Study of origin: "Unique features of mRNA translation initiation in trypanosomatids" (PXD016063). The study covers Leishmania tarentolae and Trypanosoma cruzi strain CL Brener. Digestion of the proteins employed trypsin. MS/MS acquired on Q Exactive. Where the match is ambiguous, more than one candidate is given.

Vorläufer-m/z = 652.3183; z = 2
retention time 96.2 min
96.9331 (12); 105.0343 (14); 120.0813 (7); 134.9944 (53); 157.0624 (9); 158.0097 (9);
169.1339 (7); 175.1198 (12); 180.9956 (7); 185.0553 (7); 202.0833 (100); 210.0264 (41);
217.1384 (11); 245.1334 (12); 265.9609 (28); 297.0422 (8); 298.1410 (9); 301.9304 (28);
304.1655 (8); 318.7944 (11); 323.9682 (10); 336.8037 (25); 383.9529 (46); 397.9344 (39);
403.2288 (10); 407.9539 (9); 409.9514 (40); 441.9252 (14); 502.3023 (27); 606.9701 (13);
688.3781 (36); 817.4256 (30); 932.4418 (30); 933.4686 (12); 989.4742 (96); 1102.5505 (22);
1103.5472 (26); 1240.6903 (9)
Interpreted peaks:
175.1198 y1
304.1655 y2
403.2288 y3
502.3023 y4
688.3781 y5
817.4256 y6
932.4418 y7
989.4742 y8
1102.5505 y9
202.0833 b2
185.0553 b2-NH3
298.1410 b3-NH3
1103.5472 y9 M+1
Match: SNLGDEWVVER
Probability correct: 0.99
Modifications: none
Calculated mass: 1302.6204 Da
Error: +1.2 ppm
Explained intensity: 47%
Bonds covered: 9 of 10
Order not fixed by the main ion series: S1-N2